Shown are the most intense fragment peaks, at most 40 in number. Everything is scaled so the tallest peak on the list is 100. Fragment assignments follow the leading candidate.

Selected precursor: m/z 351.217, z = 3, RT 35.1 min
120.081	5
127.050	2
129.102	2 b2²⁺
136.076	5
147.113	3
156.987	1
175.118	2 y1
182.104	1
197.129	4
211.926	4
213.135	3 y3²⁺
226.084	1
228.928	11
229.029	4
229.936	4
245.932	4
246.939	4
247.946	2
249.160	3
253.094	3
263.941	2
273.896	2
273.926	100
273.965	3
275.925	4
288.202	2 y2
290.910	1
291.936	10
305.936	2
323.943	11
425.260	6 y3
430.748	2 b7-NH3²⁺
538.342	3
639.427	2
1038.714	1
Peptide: KKLEQHIR
Confidence: 90%
Mods: none
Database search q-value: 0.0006
Measured neutral mass: 1050.629 Da
Residues the ladder does not order: L3-Q5

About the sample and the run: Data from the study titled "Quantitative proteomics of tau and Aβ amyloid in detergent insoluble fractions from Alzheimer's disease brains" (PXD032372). Organism of origin: Homo sapiens. Recorded for this sample: material: frontal cortex; clinical group: Alzheimer's disease. The peptides result from digestion with trypsin. Acquisition details: instrument Orbitrap Eclipse, fragmentation HCD.